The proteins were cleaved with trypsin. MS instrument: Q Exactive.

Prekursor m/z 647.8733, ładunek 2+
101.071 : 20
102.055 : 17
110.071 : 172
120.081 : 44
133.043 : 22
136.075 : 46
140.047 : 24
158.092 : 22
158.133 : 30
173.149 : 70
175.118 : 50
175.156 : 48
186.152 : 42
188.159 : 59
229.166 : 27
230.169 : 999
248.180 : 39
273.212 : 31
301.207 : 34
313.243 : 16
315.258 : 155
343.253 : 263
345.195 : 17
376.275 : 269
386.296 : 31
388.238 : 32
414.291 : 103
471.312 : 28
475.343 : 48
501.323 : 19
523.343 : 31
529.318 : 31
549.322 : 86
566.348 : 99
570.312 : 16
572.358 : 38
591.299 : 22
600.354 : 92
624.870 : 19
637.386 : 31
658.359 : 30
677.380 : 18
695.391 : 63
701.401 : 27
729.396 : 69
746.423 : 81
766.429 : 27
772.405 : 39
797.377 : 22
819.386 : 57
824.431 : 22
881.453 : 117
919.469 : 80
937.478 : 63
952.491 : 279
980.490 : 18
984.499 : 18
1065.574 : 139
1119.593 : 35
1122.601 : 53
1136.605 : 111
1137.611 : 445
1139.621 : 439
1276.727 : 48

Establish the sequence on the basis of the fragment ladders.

The precursor ion (m/z 647.8733, charge 2+) has a neutral mass of 1293.732 Da.

Stepping through the y ions from the C-terminus, beginning from water plus a proton (19.018):
y1 376.275: +357.257 = K(+229.16)
y2 566.348: +190.073 = W(+3.99)
y3 695.391: +129.043 = E
y4 824.431: +129.040 = E
y5 881.453: +57.022 = G
y6 952.491: +71.038 = A
Step from the final y ion to the whole peptide (MH+): 342.25 = L/I with the terminal +229.16

b series | from N-terminus | start H+ (1.007):
b1 343.253: +342.246 = L/I with the terminal +229.16
b2 414.291: +71.038 = A
b3 471.312: +57.021 = G
b4 600.354: +129.042 = E
b5 729.396: +129.042 = E
b6 919.469: +190.073 = W(+3.99)
Subtracting water and the last b ion from MH+: 357.26 = K(+229.16)

So the match is [TMT6plex]-LAGEEW[Trp->Kynurenin]K[TMT6plex], and its mass works out to 1293.733 Da. These steps cannot tell L from I.

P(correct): 0.90
Matched peaks: imm E (102.055) | intact tag (230.169) | a1 (315.258) | b1 (343.253) | y1 (376.275) | a2 (386.296) | b2 (414.291) | b3 (471.312) | y2-NH3 (549.322) | y2 (566.348) | a4 (572.358) | b4 (600.354) | y3-H2O (677.380) | y3 (695.391) | a5 (701.401) | b5 (729.396) | y4 (824.431) | y5 (881.453) | b6 (919.469) | y6 (952.491)